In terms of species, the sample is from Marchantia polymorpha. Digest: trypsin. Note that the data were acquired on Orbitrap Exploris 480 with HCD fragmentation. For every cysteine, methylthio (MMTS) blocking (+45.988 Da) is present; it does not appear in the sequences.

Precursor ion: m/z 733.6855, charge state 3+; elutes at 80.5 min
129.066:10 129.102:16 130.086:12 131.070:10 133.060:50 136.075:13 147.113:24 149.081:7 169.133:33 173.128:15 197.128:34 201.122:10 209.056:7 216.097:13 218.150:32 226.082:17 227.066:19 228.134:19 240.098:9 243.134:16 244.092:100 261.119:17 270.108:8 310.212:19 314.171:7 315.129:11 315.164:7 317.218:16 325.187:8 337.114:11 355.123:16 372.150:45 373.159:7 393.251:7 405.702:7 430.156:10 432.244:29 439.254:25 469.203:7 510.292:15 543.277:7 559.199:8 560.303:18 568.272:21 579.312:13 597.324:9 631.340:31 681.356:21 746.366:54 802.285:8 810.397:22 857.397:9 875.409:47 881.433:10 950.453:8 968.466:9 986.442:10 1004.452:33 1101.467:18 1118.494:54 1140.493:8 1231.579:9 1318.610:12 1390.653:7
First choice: DQQPVLEASLNEEDAQDVAK (near certain, 99%)
Calculated monoisotopic mass: 2198.0339 Da
Protein: RCK N-terminal domain-containing protein (MARPO_0055s0072, A0A2R6WVD4)
Residues: 327-346
Species: Marchantia polymorpha
Residues whose order the peaks leave open: D1-Q2
Fragment annotation: 244.09 b2, 1118.49 y10, 746.37 y7, 875.41 y8, 372.15 b3, 197.13 int(PV), 169.13 int(PV-CO), 1004.45 y9, 218.15 y2, 631.34 y6, 432.24 y4, 439.25 int(PVLE), 147.11 y1, 810.40 b7, 681.36 b6, 568.27 b5, 227.07 b2-NH3, 228.13 int(LN), 310.21 int(PVL), 1101.47 y10-NH3, 560.30 y5, 226.08 b2-H2O, 317.22 y3, 355.12 b3-NH3, 243.13 int(LE), 129.10 y1-H2O, 510.29 int(PVLEA), 216.10 a2, 1318.61 y12, 130.09 y1-NH3, 315.13 int(DAQ), 881.43 b8, 986.44 y9-H2O, 201.12 y2-NH3, 430.16 int(DAQD), 857.40 y8-H2O, 597.32 int(PVLEAS), 1231.58 y11, 968.47 b9, 950.45 b9-H2O, 325.19 int(QPV), 315.16 int(SLN), 543.28 y5-NH3, 314.17 int(LEA), 469.20 b4